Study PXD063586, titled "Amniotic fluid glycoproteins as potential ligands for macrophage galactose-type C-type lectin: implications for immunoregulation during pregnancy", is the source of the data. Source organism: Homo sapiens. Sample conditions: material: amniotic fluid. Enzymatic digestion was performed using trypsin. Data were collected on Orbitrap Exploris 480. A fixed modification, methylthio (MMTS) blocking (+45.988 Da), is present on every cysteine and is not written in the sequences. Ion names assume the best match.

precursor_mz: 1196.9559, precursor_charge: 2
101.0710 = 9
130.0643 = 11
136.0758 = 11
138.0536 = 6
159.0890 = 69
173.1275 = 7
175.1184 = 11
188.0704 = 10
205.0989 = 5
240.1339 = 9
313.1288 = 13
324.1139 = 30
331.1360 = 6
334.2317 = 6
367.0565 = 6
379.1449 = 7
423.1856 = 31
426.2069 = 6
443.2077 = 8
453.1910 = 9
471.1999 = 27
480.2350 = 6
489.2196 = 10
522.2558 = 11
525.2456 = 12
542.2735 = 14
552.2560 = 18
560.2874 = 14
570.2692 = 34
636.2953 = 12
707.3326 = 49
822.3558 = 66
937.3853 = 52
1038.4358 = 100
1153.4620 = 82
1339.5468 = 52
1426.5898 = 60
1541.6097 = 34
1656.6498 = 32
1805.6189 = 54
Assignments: y1 +R at 175.1184 | y2 +C at 324.1139 | y3 +V at 423.1856 | y4 +V at 522.2558 | y5 +N at 636.2953 | y6 +A at 707.3326 | y7 +D at 822.3558 | y8 +N[Deamidated] at 937.3853 | y9 +T at 1038.4358 | y10 +D at 1153.4620 | y11 +W at 1339.5468 | y12 +S at 1426.5898 | y13 +D at 1541.6097 | y14 +D at 1656.6498 | y15 +C at 1805.6189 | b3 +GSW at 331.1360 | b3-H2O at 313.1288 | b5-H2O at 471.1999 | b6-H2O at 570.2692 | Imm-W at 159.0890
Putative peptide: GSWGTVCDDSWDTN[Deamidated]DANVVCR
How sure: confident, 99%
Alternatives: n/a
Modifications: deamidation on N14; Monoisotopic mass: 2391.8865 Da; Precursor mass error: +4.5 ppm; Intensity explained: 82%; Backbone bonds with an ion: 16 of 20; From protein: Scavenger receptor cysteine-rich domain-containing protein DMBT1 (DMBT1, Q9UGM3); Organism: Homo sapiens; Precursor neutral mass: 2391.897 Da; Order taken from the database: G1-W3, G4-V6